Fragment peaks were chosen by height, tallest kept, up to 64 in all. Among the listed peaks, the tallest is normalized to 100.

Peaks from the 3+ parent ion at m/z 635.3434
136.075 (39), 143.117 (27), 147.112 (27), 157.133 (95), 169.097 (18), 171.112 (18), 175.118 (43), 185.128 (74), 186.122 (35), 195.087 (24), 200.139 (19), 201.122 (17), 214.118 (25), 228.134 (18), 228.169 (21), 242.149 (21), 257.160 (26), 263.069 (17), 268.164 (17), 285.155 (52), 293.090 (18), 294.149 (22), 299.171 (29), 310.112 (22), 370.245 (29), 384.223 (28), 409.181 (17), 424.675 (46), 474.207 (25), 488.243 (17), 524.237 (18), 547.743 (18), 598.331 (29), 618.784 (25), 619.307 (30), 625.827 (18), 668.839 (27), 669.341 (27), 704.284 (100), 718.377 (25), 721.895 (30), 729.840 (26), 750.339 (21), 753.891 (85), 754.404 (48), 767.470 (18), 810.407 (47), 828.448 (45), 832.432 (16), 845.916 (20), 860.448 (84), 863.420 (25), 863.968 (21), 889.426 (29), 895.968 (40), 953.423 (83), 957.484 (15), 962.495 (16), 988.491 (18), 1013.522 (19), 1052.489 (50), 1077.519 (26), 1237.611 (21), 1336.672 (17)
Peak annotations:
m/z 147.112: y1
m/z 294.149: y2
m/z 524.237: y4
m/z 953.423: y9
m/z 1052.489: y10
m/z 1237.611: y11
m/z 619.307: y11(2+)
m/z 1336.672: y12
m/z 668.839: y12(2+)
m/z 718.377: y13(2+)
m/z 753.891: y14(2+)
m/z 860.448: y17(2+)
m/z 895.968: y18(2+)
m/z 185.128: b2
m/z 242.149: b3
m/z 299.171: b4
m/z 889.426: y9-CH4SO
m/z 988.491: y10-CH4SO
m/z 721.895: y14-CH4SO(2+)
m/z 828.448: y17-CH4SO(2+)
m/z 863.968: y18-CH4SO(2+)
m/z 157.133: a2
m/z 214.118: internal-GGV
m/z 228.134: internal-GVA
m/z 285.155: internal-AGGV
m/z 669.341: y12(2+) iso1
Candidate peptides:
* LAGGVAVVK[Carbamidomethyl]VGAATETEM[Oxidation]K (probable)
PTMs: carbamidomethylation on K9 and oxidation on M18
Calculated monoisotopic mass: 1903.0085 Da
Mass error: -0.0 ppm
Matched intensity: 50%
Bonds covered: 13 of 18

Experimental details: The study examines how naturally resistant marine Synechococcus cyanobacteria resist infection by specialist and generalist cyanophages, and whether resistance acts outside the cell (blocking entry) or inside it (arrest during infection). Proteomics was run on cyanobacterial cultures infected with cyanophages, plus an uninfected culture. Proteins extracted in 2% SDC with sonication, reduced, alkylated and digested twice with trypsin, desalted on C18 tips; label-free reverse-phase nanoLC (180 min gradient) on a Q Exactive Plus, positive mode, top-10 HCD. Sample details: organism: Synechococcus; treatment: cyanophage infection. The peptides result from digestion with trypsin. Fragmentation method: HCD.